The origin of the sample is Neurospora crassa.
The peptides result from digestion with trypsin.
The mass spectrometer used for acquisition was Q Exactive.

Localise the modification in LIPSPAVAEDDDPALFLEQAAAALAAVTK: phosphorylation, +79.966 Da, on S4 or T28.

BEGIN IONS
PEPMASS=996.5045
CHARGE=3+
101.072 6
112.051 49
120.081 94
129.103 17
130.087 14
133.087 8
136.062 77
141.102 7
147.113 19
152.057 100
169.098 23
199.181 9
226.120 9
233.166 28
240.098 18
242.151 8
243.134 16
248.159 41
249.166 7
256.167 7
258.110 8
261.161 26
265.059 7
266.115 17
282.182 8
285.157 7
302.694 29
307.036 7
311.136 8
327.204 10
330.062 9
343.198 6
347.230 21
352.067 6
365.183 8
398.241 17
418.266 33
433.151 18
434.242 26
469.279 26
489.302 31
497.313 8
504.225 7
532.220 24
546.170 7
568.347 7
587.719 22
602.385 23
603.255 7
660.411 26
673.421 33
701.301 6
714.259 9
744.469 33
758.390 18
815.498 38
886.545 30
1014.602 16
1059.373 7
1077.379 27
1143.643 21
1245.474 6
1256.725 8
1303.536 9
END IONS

The modified residue is S4: LIPS(+79.97)PAVAEDDDPALFLEQAAAALAAVTK. Judged by y2 at 248.159, y4 at 418.266 and y9 at 815.498, the fit is to S4 and not to T28.

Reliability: 0.99
Assignments: immonium F (120.081); y2 (248.159); y9 (815.498); y4 (418.266); y8 (744.469); y7 (673.421); y5 (489.302); y10 (886.545); LF-CO internal (233.166); b7-H3PO4 (660.411); LF internal (261.161); PS(+79.97)PAV internal (532.220); y6 (602.385); PA internal (169.098); y12 (1143.643); y3 (347.230); y1 (147.113); PS(+79.97)PA internal (433.151); b7 (758.390); EQ-H2O internal (240.098); y1-H2O (129.103); LE internal (243.134); y11 (1014.602); y1-NH3 (130.087); AAAL internal (327.204); b12 (1303.536); a2 (199.181); AVA internal (242.151); y13 (1256.725); PAL internal (282.182); EQ internal (258.110); PA-CO internal (141.102); PS(+79.97)PAVA internal (603.255); AAAA internal (285.157); PS(+79.97) internal (265.059); AAL internal (256.167); AAVT internal (343.198); immonium Q (101.072)